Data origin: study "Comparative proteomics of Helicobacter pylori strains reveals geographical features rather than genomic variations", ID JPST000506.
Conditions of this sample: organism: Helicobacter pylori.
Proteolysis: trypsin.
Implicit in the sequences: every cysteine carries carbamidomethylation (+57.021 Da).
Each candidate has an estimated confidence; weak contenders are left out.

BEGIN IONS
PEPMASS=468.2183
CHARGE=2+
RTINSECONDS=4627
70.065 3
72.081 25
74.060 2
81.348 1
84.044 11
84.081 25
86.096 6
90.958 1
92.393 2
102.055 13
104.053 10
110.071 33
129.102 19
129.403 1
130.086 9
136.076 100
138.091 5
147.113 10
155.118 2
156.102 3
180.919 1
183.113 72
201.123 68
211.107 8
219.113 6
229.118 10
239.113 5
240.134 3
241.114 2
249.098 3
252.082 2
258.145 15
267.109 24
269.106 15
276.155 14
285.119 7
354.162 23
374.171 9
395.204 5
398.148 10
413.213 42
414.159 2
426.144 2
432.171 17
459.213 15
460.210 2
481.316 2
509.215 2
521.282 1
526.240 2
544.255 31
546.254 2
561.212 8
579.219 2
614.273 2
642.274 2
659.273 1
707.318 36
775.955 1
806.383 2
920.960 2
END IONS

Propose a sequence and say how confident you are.
EVYMHEK - secure

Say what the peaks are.
72.081 immonium V | 84.044 immonium E-H2O | 84.081 immonium K-NH3 | 102.055 a1 | 104.053 immonium M | 110.071 immonium H | 129.102 y1-H2O | 130.086 y1-NH3 | 136.076 immonium Y | 147.113 y1 | 201.123 a2 | 211.107 b2-H2O | 229.118 b2 | 239.113 internal HE-CO | 241.114 internal MH-CO | 249.098 internal HE-H2O | 258.145 y2-H2O | 267.109 internal HE | 269.106 internal MH | 276.155 y2 | 354.162 y5(2+) | 374.171 b3-H2O | 395.204 y3-H2O | 398.148 internal MHE | 413.213 y3 | 432.171 internal YMH | 459.213 prec-H2O(2+) | 526.240 y4-H2O | 544.255 y4 | 561.212 internal YMHE | 642.274 b5-H2O | 707.318 y5 | 806.383 y6

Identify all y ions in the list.
y1, y2, y3, y4, y5 and y6.

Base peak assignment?
The peak at m/z 136.076 is assigned to immonium Y, which represents the immonium ion of tyrosine.

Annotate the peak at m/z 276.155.
m/z: 276.155 | Ion: y2 | Description: the last 2 residues (EK), charge 1+

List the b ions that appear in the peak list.
b2.